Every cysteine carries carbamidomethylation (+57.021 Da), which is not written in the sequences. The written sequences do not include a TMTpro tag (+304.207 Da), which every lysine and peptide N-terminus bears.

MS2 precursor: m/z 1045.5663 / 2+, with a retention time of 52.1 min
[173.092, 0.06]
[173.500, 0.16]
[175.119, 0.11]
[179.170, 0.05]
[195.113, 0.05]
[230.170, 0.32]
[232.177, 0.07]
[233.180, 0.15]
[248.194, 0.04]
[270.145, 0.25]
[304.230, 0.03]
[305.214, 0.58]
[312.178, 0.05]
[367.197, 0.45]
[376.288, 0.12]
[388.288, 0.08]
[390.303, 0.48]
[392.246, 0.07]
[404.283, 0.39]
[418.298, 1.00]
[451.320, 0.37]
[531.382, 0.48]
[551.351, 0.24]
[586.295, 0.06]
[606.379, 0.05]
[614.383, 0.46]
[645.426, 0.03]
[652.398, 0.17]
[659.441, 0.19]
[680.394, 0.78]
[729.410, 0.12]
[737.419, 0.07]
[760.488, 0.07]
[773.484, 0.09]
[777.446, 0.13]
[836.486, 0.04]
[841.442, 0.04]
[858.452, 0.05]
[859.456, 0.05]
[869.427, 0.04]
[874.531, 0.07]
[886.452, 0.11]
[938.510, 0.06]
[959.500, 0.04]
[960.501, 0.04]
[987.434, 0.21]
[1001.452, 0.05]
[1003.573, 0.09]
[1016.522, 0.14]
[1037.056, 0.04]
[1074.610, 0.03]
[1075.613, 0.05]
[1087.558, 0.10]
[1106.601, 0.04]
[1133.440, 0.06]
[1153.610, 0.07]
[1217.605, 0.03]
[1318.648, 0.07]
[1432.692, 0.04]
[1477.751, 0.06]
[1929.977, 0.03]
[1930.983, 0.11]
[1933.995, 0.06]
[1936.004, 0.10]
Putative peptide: IIQNTEAGTEDYK
Chance of being right: 99%
Modifications: only the fixed ones
Molecular formula: C79[13C]14H150N18[15N]4O31
Error: -0.4 ppm
Backbone bonds with an ion: 12 of 12
Ions assigned:
* 305.214 = cleaved tag
* 390.303 = a1
* 418.298 = b1
* 451.320 = y1
* 531.382 = b2
* 614.383 = y2
* 659.441 = b3
* 729.410 = y3
* 773.484 = b4
* 858.452 = y4
* 874.531 = b5
* 959.500 = y5
* 960.501 = y5 M+1
* 1003.573 = b6
* 1016.522 = y6
* 1037.056 = precursor-NH3++
* 1074.610 = b7
* 1075.613 = b7 M+1
* 1087.558 = y7

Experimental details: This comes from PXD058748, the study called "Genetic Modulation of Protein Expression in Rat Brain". The sample was prepared from Rattus norvegicus. Recorded for this sample: material: whole brain. Digestion of the proteins employed trypsin. Precursors were fragmented using HCD; instrument: Orbitrap Fusion.